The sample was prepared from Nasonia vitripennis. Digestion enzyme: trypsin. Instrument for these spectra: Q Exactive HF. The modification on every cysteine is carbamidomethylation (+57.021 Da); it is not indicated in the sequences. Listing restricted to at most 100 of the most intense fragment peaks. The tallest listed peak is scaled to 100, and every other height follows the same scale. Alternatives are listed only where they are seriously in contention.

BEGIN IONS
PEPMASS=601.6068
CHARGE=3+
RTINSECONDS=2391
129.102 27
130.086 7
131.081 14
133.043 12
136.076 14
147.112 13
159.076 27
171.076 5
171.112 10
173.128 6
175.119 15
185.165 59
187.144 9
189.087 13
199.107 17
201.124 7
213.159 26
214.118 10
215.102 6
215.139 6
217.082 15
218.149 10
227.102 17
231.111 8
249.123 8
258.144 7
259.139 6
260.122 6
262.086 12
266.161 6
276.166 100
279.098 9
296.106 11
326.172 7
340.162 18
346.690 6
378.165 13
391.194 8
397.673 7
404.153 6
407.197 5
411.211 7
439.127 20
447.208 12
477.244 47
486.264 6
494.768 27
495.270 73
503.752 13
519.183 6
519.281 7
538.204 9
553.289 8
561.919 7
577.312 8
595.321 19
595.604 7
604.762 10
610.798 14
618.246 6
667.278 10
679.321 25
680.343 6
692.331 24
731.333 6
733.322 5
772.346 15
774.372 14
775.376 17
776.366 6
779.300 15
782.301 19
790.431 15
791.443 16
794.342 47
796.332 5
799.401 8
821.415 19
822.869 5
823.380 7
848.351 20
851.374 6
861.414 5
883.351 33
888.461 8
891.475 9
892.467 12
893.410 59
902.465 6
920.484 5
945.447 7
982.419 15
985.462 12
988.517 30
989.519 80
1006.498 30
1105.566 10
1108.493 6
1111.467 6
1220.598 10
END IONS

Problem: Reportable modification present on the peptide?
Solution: No.

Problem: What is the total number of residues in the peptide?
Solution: Peptide length = 15 residues.

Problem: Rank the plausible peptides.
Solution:
1. TGTCYDVIVDCKDTR	near certain, 99%

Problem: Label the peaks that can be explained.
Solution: 131.081 is a(2); 133.043 is immonium C(cam); 136.076 is immonium Y; 159.076 is b(2); 175.119 is y(1); 259.139 is y(2)-NH3; 260.122 is b(3); 276.166 is y(2); 340.162 is y(5)++; 378.165 is int. YDV; 391.194 is y(3); 397.673 is y(6)++; 439.127 is int. CYD; 447.208 is y(7)++; 503.752 is y(8)++; 519.183 is int. DCKD; 519.281 is y(4); 553.289 is y(9)++; 595.604 is precursor-H2O+++; 610.798 is y(10)++; 679.321 is y(5); 692.331 is y(11)++; 772.346 is y(12)++; 779.300 is b(7)-H2O; 794.342 is y(6); 822.869 is y(13)++; 851.374 is y(14)++; 893.410 is y(7); 1006.498 is y(8); 1105.566 is y(9); 1220.598 is y(10)

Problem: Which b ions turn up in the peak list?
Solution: b2 and b3.

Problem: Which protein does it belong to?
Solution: Cuticlin-1 (A0A7M7H8Z0), residues 349 to 363 (shared; other genes: 1).